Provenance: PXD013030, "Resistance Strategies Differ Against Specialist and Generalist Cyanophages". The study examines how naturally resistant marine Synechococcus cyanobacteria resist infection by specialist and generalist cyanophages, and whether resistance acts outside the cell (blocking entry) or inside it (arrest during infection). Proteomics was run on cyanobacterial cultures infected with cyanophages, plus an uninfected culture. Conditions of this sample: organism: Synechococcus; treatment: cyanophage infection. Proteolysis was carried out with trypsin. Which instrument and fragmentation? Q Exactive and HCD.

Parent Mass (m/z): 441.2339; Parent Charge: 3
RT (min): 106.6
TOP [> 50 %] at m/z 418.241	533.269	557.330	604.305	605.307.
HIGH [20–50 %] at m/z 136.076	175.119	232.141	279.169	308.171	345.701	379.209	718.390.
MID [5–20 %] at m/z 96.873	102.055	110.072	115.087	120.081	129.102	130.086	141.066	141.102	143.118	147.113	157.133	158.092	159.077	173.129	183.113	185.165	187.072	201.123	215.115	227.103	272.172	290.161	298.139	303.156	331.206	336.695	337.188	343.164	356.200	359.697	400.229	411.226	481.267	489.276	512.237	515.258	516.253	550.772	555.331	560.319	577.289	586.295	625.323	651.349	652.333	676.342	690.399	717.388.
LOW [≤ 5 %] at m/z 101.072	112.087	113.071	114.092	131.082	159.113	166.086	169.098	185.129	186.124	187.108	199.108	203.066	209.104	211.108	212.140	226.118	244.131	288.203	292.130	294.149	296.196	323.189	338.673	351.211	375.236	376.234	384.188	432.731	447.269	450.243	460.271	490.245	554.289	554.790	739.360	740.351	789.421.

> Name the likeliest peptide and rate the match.
GLHAPELADSVGR
Chance of being right: 99%
Also possible: none close

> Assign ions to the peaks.
175.12	y1
232.14	y2
331.21	y3
418.24	y4
533.27	y5
604.31	y6
717.39	y7
308.17	b3
379.21	b4
605.31	b6
303.16	b6^2
718.39	b7
359.70	b7^2
789.42	b8
158.09	y1-17
215.12	y2-17
400.23	y4-18
515.26	y5-18
586.30	y6-18
290.16	b3-18
294.15	b6-18^2
143.12	a2
351.21	a4
690.40	a7
141.10	int AP-28
157.13	int LA-28
159.08	int AD-28
159.11	int SV-28
169.10	int AP
185.13	int LA
187.07	int AD
187.11	int SV
199.11	int PE-28
203.07	int DS
209.10	int HA
226.12	int SVG-18
227.10	int PE
244.13	int SVG
298.14	int APE
411.23	int APEL
102.06	immonium E
110.07	immonium H
112.09	immonium R-17

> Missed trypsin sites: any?
Missed sites: 0.

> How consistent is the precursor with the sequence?
By calculation the m/z is 441.2335, which means an error of +1.0 ppm.